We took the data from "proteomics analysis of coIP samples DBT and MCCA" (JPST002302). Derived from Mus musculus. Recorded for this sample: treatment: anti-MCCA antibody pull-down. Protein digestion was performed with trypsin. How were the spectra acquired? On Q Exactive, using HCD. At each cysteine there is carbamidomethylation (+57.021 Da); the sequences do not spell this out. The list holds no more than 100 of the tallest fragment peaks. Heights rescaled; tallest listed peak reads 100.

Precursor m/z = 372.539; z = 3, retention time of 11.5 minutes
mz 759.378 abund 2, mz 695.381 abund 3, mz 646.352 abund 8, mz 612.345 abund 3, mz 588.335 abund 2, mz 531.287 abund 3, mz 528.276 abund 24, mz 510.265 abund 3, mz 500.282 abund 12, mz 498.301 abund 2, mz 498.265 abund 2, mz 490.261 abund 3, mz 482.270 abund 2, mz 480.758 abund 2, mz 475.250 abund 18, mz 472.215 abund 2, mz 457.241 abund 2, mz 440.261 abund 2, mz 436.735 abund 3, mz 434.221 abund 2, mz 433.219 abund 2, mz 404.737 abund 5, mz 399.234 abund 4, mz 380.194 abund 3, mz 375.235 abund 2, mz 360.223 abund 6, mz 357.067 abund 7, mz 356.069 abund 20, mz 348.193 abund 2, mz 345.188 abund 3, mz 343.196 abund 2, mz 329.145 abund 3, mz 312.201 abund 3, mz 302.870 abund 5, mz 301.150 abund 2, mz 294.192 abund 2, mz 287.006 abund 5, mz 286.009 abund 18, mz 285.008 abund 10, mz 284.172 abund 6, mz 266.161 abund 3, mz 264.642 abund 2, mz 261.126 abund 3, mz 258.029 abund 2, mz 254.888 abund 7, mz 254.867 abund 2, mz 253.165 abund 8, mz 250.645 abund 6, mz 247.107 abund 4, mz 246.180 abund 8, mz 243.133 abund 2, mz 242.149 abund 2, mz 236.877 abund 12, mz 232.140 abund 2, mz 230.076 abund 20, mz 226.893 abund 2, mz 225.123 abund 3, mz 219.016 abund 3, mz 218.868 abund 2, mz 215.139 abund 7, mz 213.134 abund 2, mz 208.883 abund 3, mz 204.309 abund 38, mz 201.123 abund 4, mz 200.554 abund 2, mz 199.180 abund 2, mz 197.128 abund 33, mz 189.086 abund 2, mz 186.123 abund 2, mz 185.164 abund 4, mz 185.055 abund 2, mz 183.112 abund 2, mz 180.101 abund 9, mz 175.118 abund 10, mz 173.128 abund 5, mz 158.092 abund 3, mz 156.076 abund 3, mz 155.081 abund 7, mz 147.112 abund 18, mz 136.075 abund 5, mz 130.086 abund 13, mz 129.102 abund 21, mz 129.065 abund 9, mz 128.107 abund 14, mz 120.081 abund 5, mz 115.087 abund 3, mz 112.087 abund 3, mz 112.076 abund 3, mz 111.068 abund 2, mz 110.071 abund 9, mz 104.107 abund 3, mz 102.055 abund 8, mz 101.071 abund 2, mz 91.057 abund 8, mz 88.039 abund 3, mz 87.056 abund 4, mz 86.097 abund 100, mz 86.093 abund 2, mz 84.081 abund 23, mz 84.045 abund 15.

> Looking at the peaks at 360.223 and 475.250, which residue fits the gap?
The distance between the peaks is 115.027, which fits the residue mass of aspartate (D), 115.027.

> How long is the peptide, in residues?
Length: 9 residues.

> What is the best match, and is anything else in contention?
{"(ac)-LRSEIDNVK": "probable, 90%"}

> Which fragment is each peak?
y1 147.112 | y2 246.180 | y3 360.223 | y4 475.250 | y5 588.335 | y8++ 480.758 | b2 312.201 | b3 399.234 | b4 528.276 | b4++ 264.642 | y1-H2O 129.102 | y1-NH3 130.086 | y3-NH3 343.196 | y4-H2O 457.241 | b2-H2O 294.192 | b4-H2O 510.265 | a1 128.107 | a4 500.282 | internal DNV 329.145 | imm(E-H2O) 84.045 | imm(K-NH3) 84.081 | imm(L/I) 86.097 | imm(N) 87.056 | imm(D) 88.039 | imm(E) 102.055 | imm(R-NH3) 112.087

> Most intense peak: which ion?
mz=86.097; ion=imm(L/I); description=the immonium ion of leucine or isoleucine

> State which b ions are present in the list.
b2, b3 and b4.